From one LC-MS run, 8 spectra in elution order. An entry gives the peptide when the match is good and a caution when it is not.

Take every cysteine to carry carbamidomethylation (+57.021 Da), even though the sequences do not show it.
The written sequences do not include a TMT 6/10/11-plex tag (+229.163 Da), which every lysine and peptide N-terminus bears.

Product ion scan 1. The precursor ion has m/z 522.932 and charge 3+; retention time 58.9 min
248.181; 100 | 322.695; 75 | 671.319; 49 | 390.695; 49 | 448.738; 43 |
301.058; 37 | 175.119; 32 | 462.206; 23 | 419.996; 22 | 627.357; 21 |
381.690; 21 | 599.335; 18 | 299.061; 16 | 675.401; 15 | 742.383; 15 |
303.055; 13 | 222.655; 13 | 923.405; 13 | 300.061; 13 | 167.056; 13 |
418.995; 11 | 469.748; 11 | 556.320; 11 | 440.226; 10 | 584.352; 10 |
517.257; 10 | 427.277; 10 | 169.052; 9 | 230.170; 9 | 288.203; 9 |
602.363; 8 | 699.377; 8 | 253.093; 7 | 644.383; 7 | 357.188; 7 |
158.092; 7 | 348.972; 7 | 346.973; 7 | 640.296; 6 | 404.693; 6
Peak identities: 322.70 is y5^2+, 671.32 is b4, 448.74 is y7^2+, 175.12 is y1, 462.21 is b6^2+, 627.36 is y5-NH3, 742.38 is y6-NH3, 222.66 is y3^2+, 923.41 is b6, 556.32 is y4-NH3, 440.23 is y7-NH3^2+, 517.26 is precursor-NH3^3+, 427.28 is y3-NH3, 230.17 is intact tag, 288.20 is y2, 253.09 is internal DH, 644.38 is y5, 357.19 is internal AER, 158.09 is y1-NH3, 640.30 is b9^2+, 404.69 is b5^2+
Ranked matches:
* QQ(-17.03)SDHDAERLR [speculative]
* Q(-17.03)QSDHDAERLR [speculative]

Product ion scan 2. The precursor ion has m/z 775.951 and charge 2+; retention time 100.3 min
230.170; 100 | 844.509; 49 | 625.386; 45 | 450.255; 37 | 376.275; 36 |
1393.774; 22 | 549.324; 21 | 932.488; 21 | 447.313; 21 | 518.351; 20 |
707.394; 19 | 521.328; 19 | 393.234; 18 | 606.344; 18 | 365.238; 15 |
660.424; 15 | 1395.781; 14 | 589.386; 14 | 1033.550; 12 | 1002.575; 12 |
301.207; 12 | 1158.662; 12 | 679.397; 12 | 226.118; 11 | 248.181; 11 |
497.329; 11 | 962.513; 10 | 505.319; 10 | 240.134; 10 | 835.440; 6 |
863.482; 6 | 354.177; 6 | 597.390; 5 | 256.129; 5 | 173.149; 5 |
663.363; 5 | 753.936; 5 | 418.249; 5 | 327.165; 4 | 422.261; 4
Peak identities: 230.17 is intact tag, 844.51 is y7, 450.26 is b2, 376.28 is y1, 549.32 is b3, 447.31 is y2, 518.35 is y3, 707.39 is b5, 521.33 is a3, 393.23 is b1, 606.34 is b4, 365.24 is a1, 660.42 is y5, 589.39 is y4, 1033.55 is b9, 1002.58 is y9, 1158.66 is y11, 679.40 is a5, 962.51 is b8, 256.13 is internal P(+15.99)AA, 327.17 is internal P(+15.99)AAA, 422.26 is a2
Ranked matches:
* YGVGTP(+15.99)AAAAAK [fair]

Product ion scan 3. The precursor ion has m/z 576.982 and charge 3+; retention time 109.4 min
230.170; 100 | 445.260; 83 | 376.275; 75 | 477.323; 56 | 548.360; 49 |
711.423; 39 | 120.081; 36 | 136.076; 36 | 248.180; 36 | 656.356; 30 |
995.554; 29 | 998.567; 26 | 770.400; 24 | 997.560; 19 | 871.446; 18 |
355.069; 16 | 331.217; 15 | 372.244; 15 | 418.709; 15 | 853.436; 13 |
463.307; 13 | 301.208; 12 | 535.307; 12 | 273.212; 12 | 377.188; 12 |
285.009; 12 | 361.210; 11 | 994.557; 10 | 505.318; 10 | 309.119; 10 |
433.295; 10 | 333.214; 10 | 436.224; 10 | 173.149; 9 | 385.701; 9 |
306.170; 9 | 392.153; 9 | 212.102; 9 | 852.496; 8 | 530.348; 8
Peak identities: 230.17 is intact tag, 445.26 is b2, 376.28 is y1, 477.32 is y2, 548.36 is y3, 711.42 is y4, 120.08 is imm(F), 136.08 is imm(Y), 656.36 is b4, 770.40 is b5, 871.45 is b6, 331.22 is b1, 853.44 is b6-H2O, 212.10 is internal NP, 530.35 is y3-H2O
Ranked matches:
* TNPNNTFYATK [firm]
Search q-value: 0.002
Specificity: one end was not made by the enzyme

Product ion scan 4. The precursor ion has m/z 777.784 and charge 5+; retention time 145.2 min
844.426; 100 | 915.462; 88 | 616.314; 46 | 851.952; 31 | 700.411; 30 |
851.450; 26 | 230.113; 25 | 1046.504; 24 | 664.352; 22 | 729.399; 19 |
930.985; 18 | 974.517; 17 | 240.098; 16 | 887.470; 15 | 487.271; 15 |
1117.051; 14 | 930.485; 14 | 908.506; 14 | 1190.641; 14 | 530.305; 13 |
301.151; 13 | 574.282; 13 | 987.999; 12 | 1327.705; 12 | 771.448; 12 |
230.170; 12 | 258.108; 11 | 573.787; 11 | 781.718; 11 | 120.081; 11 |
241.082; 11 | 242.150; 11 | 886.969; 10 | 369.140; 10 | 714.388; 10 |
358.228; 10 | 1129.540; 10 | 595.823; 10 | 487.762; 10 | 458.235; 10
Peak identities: 844.43 is b5, 915.46 is b6, 616.31 is b3, 700.41 is y7, 230.11 is internal TQ, 1046.50 is b7, 729.40 is b4, 240.10 is internal QE-H2O, 887.47 is a6, 487.27 is b2, 908.51 is y9, 1190.64 is y12-CH4SO, 530.31 is y5, 301.15 is internal TQA, 1327.71 is y13-CH4SO, 771.45 is y8, 230.17 is intact tag, 258.11 is internal QE, 120.08 is imm(F), 242.15 is internal LQ, 358.23 is b1, 1129.54 is b8-H2O
Ranked matches:
* QEELDAMTQALQEQDSAFGAVHAQM(+15.99)HAAVGQLGR at M+2 [good]
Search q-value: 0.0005

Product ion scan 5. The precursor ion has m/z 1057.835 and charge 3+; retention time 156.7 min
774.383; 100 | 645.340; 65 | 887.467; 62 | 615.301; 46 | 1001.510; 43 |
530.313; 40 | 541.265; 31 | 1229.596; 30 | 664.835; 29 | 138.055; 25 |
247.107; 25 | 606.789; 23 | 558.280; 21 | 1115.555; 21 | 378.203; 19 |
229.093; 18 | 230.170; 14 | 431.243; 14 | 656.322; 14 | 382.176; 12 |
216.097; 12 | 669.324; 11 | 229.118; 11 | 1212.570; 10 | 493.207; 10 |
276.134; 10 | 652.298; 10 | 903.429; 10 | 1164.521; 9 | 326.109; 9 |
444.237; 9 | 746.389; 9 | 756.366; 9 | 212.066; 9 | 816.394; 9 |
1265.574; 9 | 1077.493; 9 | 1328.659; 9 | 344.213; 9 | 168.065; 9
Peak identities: 774.38 is b5, 645.34 is b4, 887.47 is b6, 1001.51 is b7, 530.31 is b3, 541.27 is y4-CH4SO, 1229.60 is b9, 1115.56 is b8, 378.20 is y3-CH4SO, 229.09 is internal NN, 230.17 is intact tag, 431.24 is b2, 216.10 is internal SQ, 669.32 is y5-CH4SO, 229.12 is internal VE, 1212.57 is b9-NH3, 276.13 is internal FQ, 903.43 is y7-CH4SO, 1164.52 is y10-CH4SO, 746.39 is a5, 756.37 is b5-H2O, 816.39 is y6-CH4SO, 1265.57 is y11-CH4SO, 1077.49 is y9-CH4SO, 1328.66 is b10, 344.21 is b1
Ranked matches:
* NSVDELNNNVEAVSQTSSSSFQYM(+15.99)YL [good]
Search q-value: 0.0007
Specificity: one end was not made by the enzyme

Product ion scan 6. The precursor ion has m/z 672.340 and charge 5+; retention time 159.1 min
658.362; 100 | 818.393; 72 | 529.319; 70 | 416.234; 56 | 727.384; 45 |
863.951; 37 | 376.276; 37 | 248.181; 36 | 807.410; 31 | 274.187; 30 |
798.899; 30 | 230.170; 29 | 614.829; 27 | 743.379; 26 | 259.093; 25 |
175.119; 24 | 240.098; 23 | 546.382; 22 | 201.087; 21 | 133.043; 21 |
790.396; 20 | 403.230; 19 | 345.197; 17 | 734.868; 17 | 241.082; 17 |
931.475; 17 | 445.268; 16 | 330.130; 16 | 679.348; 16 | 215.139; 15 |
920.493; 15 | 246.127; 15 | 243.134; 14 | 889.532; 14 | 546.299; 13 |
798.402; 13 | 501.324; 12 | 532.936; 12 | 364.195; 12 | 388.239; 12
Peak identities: 658.36 is b4, 818.39 is b5, 529.32 is b3, 416.23 is b2, 863.95 is y12^2+, 807.41 is y11^2+, 274.19 is y2, 798.90 is y11-NH3^2+, 230.17 is intact tag, 614.83 is y8^2+, 743.38 is y10^2+, 259.09 is internal EE, 175.12 is y1, 201.09 is internal AE, 133.04 is imm(C(cam)), 790.40 is a5, 403.23 is y3, 345.20 is b1, 734.87 is y10-NH3^2+, 241.08 is internal EE-H2O, 931.48 is b6, 445.27 is y5^2+, 330.13 is internal AEE, 679.35 is y9^2+, 215.14 is internal LE-CO, 920.49 is y13^2+, 243.13 is internal LE, 889.53 is y5, 546.30 is y7^2+, 798.40 is y11-H2O^2+, 501.32 is a3, 388.24 is a2
Ranked matches:
* DALECLEQAEEIIQQEHSDKEEVR at M+1 [firm]
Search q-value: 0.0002

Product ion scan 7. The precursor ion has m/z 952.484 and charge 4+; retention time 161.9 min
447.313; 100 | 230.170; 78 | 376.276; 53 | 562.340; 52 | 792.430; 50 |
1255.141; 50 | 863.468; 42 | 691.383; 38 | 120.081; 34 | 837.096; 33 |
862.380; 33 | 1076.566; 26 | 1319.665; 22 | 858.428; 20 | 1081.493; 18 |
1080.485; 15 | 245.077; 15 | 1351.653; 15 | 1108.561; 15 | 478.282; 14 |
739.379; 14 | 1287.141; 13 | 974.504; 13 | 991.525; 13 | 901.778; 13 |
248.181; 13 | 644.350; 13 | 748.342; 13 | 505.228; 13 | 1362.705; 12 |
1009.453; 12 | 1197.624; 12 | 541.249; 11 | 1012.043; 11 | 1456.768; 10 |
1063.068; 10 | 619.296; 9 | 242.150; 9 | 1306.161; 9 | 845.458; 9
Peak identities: 447.31 is y2, 230.17 is intact tag, 376.28 is y1, 562.34 is y3, 792.43 is y5, 863.47 is y6, 691.38 is y4, 858.43 is b19^3+, 245.08 is internal ED, 1351.65 is b20^2+, 1108.56 is b16^2+, 478.28 is b6^2+, 1287.14 is b19^2+, 974.50 is y7-NH3, 991.53 is y7, 242.15 is internal QL, 845.46 is y6-H2O
Ranked matches:
* RALEQQVEEM(+15.99)RTQLEELEDELQATEDAK at M+1 [good]
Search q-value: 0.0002

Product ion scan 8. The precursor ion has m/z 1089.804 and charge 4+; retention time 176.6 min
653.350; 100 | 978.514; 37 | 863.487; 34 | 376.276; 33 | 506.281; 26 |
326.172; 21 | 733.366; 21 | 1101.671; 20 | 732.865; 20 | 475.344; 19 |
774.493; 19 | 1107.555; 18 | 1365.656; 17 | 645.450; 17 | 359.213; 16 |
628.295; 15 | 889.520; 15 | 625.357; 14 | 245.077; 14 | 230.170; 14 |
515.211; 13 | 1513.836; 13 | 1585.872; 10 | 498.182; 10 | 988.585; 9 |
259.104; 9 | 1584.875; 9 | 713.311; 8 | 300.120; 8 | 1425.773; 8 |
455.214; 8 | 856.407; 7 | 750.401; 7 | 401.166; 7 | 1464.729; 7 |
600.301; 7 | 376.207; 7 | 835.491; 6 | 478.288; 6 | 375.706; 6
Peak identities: 653.35 is b3, 978.51 is b6, 863.49 is b5, 376.28 is y1, 506.28 is b2, 326.17 is internal PLD, 1101.67 is y8, 475.34 is y2, 774.49 is y5, 1107.56 is b7, 1365.66 is b10, 645.45 is y4, 359.21 is b1, 628.30 is internal PSDTNI, 889.52 is y6, 625.36 is a3, 245.08 is internal DE, 230.17 is intact tag, 515.21 is internal PSDTN, 1513.84 is y12-CH4SO, 1585.87 is y13-CH4SO isotope, 988.59 is y7, 259.10 is internal SGN, 1584.88 is y13-CH4SO, 300.12 is internal PSD, 455.21 is internal PLDE, 750.40 is b4, 401.17 is internal PSDT, 1464.73 is b11, 835.49 is a5, 478.29 is a2
Ranked matches:
* EFFPLDESGNVVPSDTNILDTWAAM(+15.99)EELVDEGLVK at M+2 [fair]
* EFFPLDESGNVVPSDTNILDTW(+15.99)AAMEELVDEGLVK at M+2 [speculative]
* EFFPLDESGNVVP(+15.99)SDTNILDTWAAMEELVDEGLVK at M+2 [speculative]

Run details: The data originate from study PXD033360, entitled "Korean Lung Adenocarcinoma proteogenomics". The sample is from Homo sapiens. Sample details: material: lung tissue; clinical group: never-smoker lung adenocarcinoma without EGFR or ALK alteration; extract: tryptic peptides, high-pH reversed-phase fraction, global proteome; fraction: 5. The digesting enzyme was trypsin. Fragmentation was carried out by HCD, with Q Exactive as the instrument.